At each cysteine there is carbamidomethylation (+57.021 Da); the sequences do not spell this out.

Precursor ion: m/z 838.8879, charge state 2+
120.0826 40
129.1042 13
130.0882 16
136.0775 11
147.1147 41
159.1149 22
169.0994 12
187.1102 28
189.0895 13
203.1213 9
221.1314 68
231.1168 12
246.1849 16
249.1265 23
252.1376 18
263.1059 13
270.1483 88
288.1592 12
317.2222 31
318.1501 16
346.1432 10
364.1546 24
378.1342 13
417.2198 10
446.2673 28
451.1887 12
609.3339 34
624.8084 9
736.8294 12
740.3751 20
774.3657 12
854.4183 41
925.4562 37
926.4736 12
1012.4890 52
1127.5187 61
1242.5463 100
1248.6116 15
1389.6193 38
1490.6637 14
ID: VSTFDDSANMYEAVK [99%]
Molecular formula: C72H109N17O27S
Mass error: +12.7 ppm
Backbone bonds with an ion: 13 of 14
Taxon: Carnobacterium maltaromaticum
Precursor neutral mass: 1675.761 Da
What each peak is:
m/z 120.0826: imm(F)
m/z 129.1042: y1-18
m/z 130.0882: y1-17
m/z 136.0775: imm(Y)
m/z 147.1147: y1
m/z 159.1149: a2
m/z 169.0994: b2-18
m/z 187.1102: b2
m/z 189.0895: int. ST
m/z 221.1314: int. TF-28
m/z 231.1168: int. TF-18
m/z 246.1849: y2
m/z 249.1265: int. TF
m/z 263.1059: int. FD
m/z 270.1483: b3-18
m/z 288.1592: b3
m/z 317.2222: y3
m/z 346.1432: int. TFD-18
m/z 364.1546: int. TFD
m/z 378.1342: int. FDD
m/z 417.2198: b4-18
m/z 446.2673: y4
m/z 451.1887: int. STFD
m/z 609.3339: y5
m/z 736.8294: y13-18^2
m/z 740.3751: y6
m/z 854.4183: y7
m/z 925.4562: y8
m/z 1012.4890: y9
m/z 1127.5187: y10
m/z 1242.5463: y11
m/z 1389.6193: y12
m/z 1490.6637: y13

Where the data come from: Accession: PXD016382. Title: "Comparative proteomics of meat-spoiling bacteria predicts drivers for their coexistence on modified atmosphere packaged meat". Experimental condition: material: bacterial cells; medium: meat simulation medium; time: exponential growth phase. Enzyme: trypsin. These are HCD spectra acquired on Q Exactive HF-X.